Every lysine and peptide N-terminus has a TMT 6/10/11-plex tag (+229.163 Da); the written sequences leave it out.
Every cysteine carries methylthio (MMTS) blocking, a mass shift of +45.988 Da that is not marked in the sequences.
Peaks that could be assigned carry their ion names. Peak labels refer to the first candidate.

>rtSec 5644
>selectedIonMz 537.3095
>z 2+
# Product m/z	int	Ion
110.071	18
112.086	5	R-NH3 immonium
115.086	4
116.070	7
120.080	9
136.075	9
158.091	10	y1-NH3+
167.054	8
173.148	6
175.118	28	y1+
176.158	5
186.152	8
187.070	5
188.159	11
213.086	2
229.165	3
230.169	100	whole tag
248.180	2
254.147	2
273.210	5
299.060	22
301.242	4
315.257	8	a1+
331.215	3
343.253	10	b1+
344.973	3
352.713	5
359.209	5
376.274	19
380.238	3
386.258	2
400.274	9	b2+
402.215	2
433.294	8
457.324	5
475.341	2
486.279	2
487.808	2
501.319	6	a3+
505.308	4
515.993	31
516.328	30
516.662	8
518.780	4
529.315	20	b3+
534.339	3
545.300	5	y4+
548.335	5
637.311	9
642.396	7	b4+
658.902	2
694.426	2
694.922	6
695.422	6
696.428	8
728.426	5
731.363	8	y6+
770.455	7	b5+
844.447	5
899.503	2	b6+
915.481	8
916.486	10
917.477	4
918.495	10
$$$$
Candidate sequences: {"LGELQER": "strong, 95%"}
Chemical formula: C43[13C]4H81N12[15N]O15
Calculated mass: 1072.6080 Da
Bonds covered: 6 of 6
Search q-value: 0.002

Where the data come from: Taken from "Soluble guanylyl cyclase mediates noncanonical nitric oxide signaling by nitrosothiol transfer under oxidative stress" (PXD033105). Species in the dataset: Mus musculus and Rattus norvegicus. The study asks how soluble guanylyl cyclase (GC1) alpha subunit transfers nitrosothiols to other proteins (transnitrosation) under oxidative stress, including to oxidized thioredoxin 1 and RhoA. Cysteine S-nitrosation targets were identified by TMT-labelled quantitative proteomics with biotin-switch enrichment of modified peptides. The peptides come from proteins digested with trypsin. Instrument for these spectra: Q Exactive HF.